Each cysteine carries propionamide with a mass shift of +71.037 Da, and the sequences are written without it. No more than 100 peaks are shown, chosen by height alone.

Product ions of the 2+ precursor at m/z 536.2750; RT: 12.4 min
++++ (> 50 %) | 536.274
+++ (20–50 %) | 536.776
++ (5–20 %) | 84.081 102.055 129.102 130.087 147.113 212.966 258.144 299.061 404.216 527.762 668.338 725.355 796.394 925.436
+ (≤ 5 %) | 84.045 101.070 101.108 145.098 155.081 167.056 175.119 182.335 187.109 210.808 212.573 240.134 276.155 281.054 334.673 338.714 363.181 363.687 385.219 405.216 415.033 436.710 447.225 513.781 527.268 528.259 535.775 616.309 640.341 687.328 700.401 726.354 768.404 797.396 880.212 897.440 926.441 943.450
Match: RVEGPEGAEK
How sure: 95%
Molecular formula: C44H74N14O17; Backbone bonds with an ion: 5 of 9; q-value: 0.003; Observed mass: 1070.535 Da
Annotation: p++ 536.274; p++ isotope 536.776; y1 147.113; y1-H2O 129.102; y1-NH3 130.087; b8 796.394; b9 925.436; b6 668.338; E immonium 102.055; y2-H2O 258.144; K-NH3 immonium 84.081; p-NH3++ 527.762; y4 404.216; b7 725.355; p-H2O++ 527.268; y2 276.155; b3 385.219; b8 isotope 797.396; b9 isotope 926.441; a8 768.404; internal GP 155.081; y9-H2O 897.440; p-NH3++ isotope 528.259; y7 687.328; b7++ 363.181; b7 isotope 726.354; b6++ 334.673; a6 640.341; E-H2O immonium 84.045; y4 isotope 405.216; K immonium 101.108

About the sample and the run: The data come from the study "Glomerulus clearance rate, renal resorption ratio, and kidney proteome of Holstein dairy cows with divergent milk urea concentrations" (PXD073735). The sample is from Bos taurus. The sample: strain: German Holstein; material: kidney cortex and medulla; medium: total mixed ration, 15% crude protein. The digest was prepared with trypsin. The mass spectrometer used for acquisition was Q Exactive HF.